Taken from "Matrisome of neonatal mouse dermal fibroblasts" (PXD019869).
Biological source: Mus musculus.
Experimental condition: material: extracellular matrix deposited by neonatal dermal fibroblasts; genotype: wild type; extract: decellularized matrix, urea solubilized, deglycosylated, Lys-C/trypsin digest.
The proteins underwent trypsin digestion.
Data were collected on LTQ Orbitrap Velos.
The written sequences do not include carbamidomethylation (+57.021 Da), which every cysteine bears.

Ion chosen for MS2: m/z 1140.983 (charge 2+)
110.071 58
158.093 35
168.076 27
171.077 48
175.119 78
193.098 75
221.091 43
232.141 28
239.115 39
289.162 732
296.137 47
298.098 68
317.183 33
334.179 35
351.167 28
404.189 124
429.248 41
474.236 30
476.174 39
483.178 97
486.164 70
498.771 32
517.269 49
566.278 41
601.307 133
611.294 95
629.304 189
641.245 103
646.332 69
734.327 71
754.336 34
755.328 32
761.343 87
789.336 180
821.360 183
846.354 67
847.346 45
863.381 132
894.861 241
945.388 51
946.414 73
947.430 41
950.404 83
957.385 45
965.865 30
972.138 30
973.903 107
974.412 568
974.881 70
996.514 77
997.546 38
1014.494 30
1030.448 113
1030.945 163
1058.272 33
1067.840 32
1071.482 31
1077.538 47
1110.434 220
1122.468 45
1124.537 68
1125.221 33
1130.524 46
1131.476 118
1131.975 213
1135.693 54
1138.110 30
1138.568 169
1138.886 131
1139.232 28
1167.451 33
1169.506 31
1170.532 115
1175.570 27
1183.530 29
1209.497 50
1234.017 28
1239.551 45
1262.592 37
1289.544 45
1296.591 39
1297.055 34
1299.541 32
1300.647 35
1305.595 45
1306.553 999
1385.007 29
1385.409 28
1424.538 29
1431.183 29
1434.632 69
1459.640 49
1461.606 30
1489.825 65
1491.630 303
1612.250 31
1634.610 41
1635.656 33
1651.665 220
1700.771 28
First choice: GYIGTHCGQPVCESGCLN(deam)GGR picked at isotope +1
Reliability: 90%
PTMs: deamidation on N18
Chemical formula: C91H142N30O33S3
Explained intensity: 70%
Source protein: Fibrillin-1 (Fbn1, Q61554)
Location: 139-159
Peak annotations:
1306.553 y12+
289.162 y3+
974.412 b9+
1491.630 y14+
894.861 y16++
1110.434 y10+
1651.665 y15+
1131.975 precursor-NH3++
629.304 b6+
821.360 y8+
789.336 b7+
1030.945 y19++ M+1
601.307 a6+
404.189 y4+
1131.476 precursor-H2O++
1170.532 b11+
1030.448 y19++
973.903 y18++
483.178 int. HCGQ
611.294 b6-H2O+
761.343 a7+
950.404 y9+
175.119 y1+
193.098 a2+
734.327 y7+
1434.632 y13+
298.098 int. HC
846.354 b8+
110.071 Imm-H
945.388 y17++
1209.497 y11+
517.269 y5+
296.137 int. GTH
1289.544 y12-NH3+
957.385 b9-NH3+
221.091 b2+
239.115 int. TH
334.179 b3+
158.093 y1-NH3+
1071.482 b10+
474.236 b5-H2O+
232.141 y2+